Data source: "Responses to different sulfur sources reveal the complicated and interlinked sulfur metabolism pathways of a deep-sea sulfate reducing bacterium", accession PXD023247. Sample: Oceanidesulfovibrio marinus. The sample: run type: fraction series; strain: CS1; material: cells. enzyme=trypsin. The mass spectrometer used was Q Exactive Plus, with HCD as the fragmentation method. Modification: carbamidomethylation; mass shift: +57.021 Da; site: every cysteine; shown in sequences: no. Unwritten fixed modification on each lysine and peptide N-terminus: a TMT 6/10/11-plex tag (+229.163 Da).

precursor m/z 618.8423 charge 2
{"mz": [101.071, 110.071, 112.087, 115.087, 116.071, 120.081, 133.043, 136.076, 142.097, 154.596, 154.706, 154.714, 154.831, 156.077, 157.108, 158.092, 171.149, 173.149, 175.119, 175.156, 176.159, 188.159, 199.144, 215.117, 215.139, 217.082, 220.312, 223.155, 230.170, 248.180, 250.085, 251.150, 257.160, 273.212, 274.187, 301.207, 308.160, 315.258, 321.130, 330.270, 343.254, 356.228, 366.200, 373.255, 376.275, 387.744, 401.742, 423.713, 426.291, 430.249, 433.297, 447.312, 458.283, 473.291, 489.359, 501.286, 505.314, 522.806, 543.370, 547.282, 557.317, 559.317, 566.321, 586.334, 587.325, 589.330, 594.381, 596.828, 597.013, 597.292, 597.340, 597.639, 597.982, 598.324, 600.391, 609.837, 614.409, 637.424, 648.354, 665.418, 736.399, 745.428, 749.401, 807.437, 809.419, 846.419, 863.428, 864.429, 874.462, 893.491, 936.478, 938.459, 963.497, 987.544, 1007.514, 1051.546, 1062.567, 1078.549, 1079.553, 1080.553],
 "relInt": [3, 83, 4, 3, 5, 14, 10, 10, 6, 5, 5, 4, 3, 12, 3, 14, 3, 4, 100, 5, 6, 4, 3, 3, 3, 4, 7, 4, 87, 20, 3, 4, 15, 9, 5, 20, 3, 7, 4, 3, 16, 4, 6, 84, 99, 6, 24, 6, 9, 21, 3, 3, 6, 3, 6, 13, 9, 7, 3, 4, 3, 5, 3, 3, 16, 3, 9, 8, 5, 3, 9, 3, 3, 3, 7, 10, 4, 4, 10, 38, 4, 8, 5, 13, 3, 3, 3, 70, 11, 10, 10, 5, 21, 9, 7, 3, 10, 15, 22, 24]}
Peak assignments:
mz,ion
175.119,y(1) +R
274.187,y(2) +V
373.255,y(3) +V
589.330,y(5) +TD
736.399,y(6) +F
807.437,y(7) +A
936.478,y(8) +E
301.207,b(1) +A
430.249,b(2) +E
501.286,b(3) +A
648.354,b(4) +F
749.401,b(5) +T
864.429,b(6) +D
963.497,b(7) +V
1062.567,b(8) +V
157.108,y(1)-H2O
158.092,y(1)-NH3
257.160,y(2)-NH3
356.228,y(3)-NH3
846.419,b(6)-H2O
273.212,a(1)
473.291,a(3)
609.837,precursor-H2O++
112.087,immonium R-NH3
120.081,immonium F
230.170,whole tag
Rank 1: AEAFTDVVR (confidence 99%)
Mods: only the fixed ones
Formula: C52[13C]4H90N13[15N]O17
Monoisotopic mass: 1235.6713 Da
Bond coverage: 8 of 8
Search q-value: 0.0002
Precursor neutral mass: 1235.670 Da
Residues the ladder does not order: none